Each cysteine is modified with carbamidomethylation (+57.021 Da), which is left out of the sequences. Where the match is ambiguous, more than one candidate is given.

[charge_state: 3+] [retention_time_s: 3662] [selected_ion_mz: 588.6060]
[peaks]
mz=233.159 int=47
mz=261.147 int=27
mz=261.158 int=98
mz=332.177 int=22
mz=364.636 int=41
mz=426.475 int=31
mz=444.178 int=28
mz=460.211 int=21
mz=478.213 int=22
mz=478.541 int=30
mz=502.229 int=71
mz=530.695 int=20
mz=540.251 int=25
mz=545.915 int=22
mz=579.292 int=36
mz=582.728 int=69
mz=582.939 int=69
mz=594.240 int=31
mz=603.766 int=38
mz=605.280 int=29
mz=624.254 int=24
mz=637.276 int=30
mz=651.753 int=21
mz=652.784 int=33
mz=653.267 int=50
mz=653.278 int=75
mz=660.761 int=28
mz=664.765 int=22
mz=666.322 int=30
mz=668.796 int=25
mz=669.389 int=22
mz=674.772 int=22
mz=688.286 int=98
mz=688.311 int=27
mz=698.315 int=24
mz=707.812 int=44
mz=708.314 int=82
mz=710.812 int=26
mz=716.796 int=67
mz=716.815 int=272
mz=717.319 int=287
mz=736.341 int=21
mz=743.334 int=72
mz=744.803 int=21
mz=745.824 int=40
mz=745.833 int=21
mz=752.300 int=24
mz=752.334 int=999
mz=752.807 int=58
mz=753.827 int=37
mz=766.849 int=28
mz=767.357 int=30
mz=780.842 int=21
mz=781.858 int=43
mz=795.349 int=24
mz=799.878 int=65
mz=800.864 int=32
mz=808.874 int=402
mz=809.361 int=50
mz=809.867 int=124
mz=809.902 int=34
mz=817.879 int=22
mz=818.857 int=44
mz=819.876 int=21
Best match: no confident match

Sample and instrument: Sample source (organism): Candidatus Lokiarchaeum ossiferum. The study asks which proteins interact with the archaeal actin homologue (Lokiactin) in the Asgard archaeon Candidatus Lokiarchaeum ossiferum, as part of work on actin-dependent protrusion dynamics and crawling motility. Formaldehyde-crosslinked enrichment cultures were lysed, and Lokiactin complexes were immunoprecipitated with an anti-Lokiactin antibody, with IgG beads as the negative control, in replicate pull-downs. Conditions of this sample: material: formaldehyde-crosslinked cell lysate; treatment: anti-Lokiactin antibody pull-down; extract: immunoprecipitation, on-bead digest. Peptides were generated by digestion with trypsin. The peptides were measured on timsTOF HT.